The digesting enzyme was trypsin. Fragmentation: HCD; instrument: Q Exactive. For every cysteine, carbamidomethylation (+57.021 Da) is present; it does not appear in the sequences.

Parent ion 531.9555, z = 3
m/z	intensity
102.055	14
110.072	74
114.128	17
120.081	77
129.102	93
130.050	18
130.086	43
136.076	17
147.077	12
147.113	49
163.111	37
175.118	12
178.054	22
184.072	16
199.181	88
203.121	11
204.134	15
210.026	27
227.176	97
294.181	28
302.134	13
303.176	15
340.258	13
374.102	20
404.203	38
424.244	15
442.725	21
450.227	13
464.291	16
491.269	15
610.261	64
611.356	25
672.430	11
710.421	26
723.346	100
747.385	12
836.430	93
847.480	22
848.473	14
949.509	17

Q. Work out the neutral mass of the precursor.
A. Taking the proton mass 1.00728 off the m/z and then multiplying by 3 gives 1592.845 Da.

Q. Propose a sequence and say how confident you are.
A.
  NNKNYIHVFGLFK	99%

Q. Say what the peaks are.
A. Imm-H = 110.07; Imm-F = 120.08; y1-H2O = 129.10; y1-NH3 = 130.09; Imm-Y = 136.08; y1 = 147.11; y3(2+) = 204.13; y2 = 294.18; y7(2+) = 424.24; b7(2+) = 442.73; y4 = 464.29; y5 = 611.36; y6 = 710.42; b6 = 747.39; y7 = 847.48
Probably co-isolated: LLILCTSSR [z=2] - y1 = 175.12; b2 = 227.18; b3 = 340.26; y4 = 450.23; y5 = 610.26; y6 = 723.35; y7 = 836.43; y8 = 949.51